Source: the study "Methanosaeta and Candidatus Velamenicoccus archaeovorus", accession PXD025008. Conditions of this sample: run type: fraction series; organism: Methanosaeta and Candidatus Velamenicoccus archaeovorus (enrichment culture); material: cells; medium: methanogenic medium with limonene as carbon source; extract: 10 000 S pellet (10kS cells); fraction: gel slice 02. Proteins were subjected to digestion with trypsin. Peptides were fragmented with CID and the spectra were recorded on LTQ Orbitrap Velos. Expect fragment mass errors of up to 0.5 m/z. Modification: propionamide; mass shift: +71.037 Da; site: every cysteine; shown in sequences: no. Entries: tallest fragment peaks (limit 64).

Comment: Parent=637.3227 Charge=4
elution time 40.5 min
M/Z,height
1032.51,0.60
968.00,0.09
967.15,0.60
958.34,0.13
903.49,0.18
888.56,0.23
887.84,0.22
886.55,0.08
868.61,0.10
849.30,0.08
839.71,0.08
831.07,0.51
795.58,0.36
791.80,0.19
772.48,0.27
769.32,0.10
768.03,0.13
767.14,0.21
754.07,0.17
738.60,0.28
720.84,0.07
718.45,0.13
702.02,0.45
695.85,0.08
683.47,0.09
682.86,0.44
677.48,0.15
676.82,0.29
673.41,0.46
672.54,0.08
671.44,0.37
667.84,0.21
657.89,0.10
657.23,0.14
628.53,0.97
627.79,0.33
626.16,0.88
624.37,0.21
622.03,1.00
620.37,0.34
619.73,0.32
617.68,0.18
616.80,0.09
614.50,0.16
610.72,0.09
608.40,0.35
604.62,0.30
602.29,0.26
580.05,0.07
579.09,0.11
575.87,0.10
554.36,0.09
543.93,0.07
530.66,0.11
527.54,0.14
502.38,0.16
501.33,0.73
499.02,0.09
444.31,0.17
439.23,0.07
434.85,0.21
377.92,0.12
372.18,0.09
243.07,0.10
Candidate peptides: {"VETHNHPSALEPYGGANTGIGGVIR": 0.99}
Modifications: none
Formula: C110H172N34O36
Error: -2.2 ppm
Share of listed intensity explained: 43%
Observed mass: 2545.262 Da
Stretches of unproven order: V1-H6, P7-L10, P12-Y13, V23-R25
Annotated peaks: 444.31 y4, 501.33 y5, 614.50 y6, 671.44 y7, 772.48 y8, 886.55 y9, 718.45 b6, 543.93 b10^2, 608.40 b11^2, 738.60 b13^2, 767.14 b14^2, 795.58 b15^2, 831.07 b16^2, 887.84 b17^2, 626.16 b18^3, 967.15 b19^2, 682.86 b20^3, 702.02 b21^3, 720.84 b22^3, 868.61 y9-18, 439.23 a4, 502.38 y5+i, 672.54 y7+i